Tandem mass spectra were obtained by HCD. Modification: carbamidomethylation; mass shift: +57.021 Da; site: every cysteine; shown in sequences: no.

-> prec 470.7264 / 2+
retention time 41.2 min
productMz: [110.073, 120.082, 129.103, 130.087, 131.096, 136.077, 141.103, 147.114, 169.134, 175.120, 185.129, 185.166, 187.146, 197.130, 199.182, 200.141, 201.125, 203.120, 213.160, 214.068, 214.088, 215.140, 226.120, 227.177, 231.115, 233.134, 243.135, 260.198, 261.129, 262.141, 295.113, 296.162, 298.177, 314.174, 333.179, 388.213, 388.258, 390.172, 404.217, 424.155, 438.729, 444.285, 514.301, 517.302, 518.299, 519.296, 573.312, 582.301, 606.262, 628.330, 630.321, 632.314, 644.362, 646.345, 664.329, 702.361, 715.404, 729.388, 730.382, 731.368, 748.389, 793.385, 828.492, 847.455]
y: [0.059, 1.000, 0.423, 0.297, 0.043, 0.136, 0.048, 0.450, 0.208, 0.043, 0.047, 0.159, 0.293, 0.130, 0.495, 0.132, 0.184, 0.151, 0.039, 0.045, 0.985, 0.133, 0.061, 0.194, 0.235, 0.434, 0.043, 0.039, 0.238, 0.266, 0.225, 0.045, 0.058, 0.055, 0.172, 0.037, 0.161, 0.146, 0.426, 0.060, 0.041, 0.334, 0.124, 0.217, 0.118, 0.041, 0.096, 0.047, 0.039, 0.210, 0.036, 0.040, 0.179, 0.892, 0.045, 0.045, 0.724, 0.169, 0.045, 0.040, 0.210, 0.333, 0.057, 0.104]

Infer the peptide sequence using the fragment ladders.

The precursor at m/z 470.7264, charge 2+, has a neutral mass of 939.438 Da.

Reading the y ions from the C-terminus, with water plus a proton (19.018) as the start:
y1 147.114: +128.096 = K
y2 262.141: +115.027 = D
y3 333.179: +71.038 = A
y4 404.217: +71.038 = A
y5 517.302: +113.085 = L/I
y6 646.345: +129.043 = E
y7 793.385: +147.040 = M(+15.99)
Beyond the last y ion, up to the whole peptide (MH+): 147.06 = F

Series: b; read from: N-terminus; start: a proton (1.007):
b2 295.113: +294.106 = a gap consistent with F + M(+15.99), or M + Y
b3 424.155: +129.042 = E

This spectrum was matched to FM[+15.9949]EIAADK, which has a computed mass of 939.437 Da. The masses do not tell L from I, so that choice is not read from the ladders.

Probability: 99%
Peak annotations:
immonium F	120.08
y1-H2O	129.10
y1-NH3	130.09
y1	147.11
b2-CH4SO	231.12
y2	262.14
b2	295.11
int. EIA-H2O	296.16
int. EIA	314.17
y3	333.18
int. M[+15.9949]EI	390.17
y4	404.22
b3	424.16
parent-CH4SO(2+)	438.73
y5	517.30
y6-H2O	628.33
y6	646.35
y7-CH4SO	729.39
y7	793.39